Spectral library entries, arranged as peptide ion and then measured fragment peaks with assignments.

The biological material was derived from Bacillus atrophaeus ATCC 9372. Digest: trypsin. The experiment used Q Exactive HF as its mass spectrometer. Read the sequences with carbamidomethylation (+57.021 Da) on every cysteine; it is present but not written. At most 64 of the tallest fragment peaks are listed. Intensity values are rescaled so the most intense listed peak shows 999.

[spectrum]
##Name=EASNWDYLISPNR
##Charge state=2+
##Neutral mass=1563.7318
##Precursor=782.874
         m/e    Intensity   annotation
    1163.578          189           y9
    1082.482          999
    1081.942           84
    1080.959           97
    1051.499          100
    1032.901           82
     977.506          386           y8
     938.427           85
     862.469          273           y7
     772.674           72
     765.848           70
     721.634          278
     721.308          244
     720.967          241
     718.399          101
     715.622           78
     699.413          225           y6
     586.327          261           y5
     570.235           61       b5-H2O
     473.245          629           y4
     467.200           56
     437.022           57
     386.212          181           y3
     385.245           83
     367.233          282
     353.220           73
     271.169           71
     220.420           67
     215.140           75
     202.082           68
     201.087           61           b2
     175.118          166           y1
     173.128          124
     173.091           77           a2
     171.112           83
     159.091          127       imm(W)
     157.133          130
     149.277           61
     147.113          101
     143.118           74
     142.355           60
     142.342           59
     139.801           53
     136.075          141       imm(Y)
     133.721           64
     129.102          311
     120.080           88
     110.071          110
ID confidence: 0.99

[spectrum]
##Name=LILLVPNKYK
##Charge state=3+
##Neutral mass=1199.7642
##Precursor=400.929
         m/e    Intensity   annotation
     861.511           44           y7
     819.447           79
     748.436          110           y6
     649.366          428           y5
     632.349           25
     552.317           26           y4
     551.231           45
     535.269           20
     526.758           35
     521.277           17
     503.261           77     int PNKY
     489.686           15
     485.683           37
     438.270           28           y3
     414.168           20
     394.538           20
     384.258           28
     375.202           21
     374.720           25         y6++
     366.251           39
     357.187           15
     340.257           59           b3
     340.199           80      int PNK
     326.239           15
     326.182           46
     325.186           70         y5++
     323.171           25
     310.175           30           y2
     276.159           13
     271.176           22
     262.118           17
     228.136           15
     227.175          459           b2
     217.136           14
     213.159           20       int LV
     212.103           57       int PN
     200.139           21
     199.180          667           a2
     197.128           14       int VP
     186.079           14
     185.164           81    int LV-CO
     175.119          181
     158.092           24
     157.571           14
     147.112           35           y1
     136.075           34       imm(Y)
     132.260           13
     130.087           22       y1-NH3
     129.102          143       y1-H2O
     120.081          120
     116.998           12
     110.072           13
     104.053           56
     102.055           18
      98.985           16
      86.097          999     imm(L/I)
      84.081          175   imm(K-NH3)
      84.045           16
ID confidence: 0.99

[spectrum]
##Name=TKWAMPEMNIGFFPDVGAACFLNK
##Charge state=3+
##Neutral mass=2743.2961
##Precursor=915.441
         m/e    Intensity   annotation
    1554.680           61
    1553.712          119          b13
    1542.731           94          y14
    1485.716           48          y13
    1407.639           91
    1406.685          125
    1340.626           46
    1338.646          133          y12
    1261.557           43
    1260.606           64
    1259.583           85          b11
    1248.627           45
    1242.581           46        b22++
    1202.564           74          b10
    1191.578          999          y11
    1174.549           70      y11-NH3
    1159.518          100
    1158.524           57
    1137.557           43
    1095.517           85
    1094.534          190          y10
    1089.483          102           b9
    1051.494           43
    1045.464           59
     979.500          285           y9
     975.448           50           b8
     962.478           44       y9-NH3
     936.416           61
     933.440           48
     931.427           57
     918.417           43
     905.935           58
     898.390           48
     880.432          582           y8
     823.407          119           y7
     822.390           75
     818.347           68
     816.383           43
     789.360           72
     772.328           49
     752.377          191           y6
     720.351           64
     681.336          181           y5
     669.827           80        y12++
     620.293           58
     618.307          190           b5
     596.294          268        y11++
     585.269          145    int PEMNI
     557.275           51
     545.249           75         b9++
     521.307           66           y4
     517.257          111     int KWAM
     511.248           48   int PDVGAA
     487.266           60           b4
     472.184          110     int PEMN
     358.142           89      int MPE
     312.153           70      int PDV
     261.155          107           y2
     232.139           83
     230.149           63           b2
     228.133           51       int NI
     227.102          103       int PE
     213.086          263       int PD
     200.139           48    int NI-CO
ID confidence: 0.99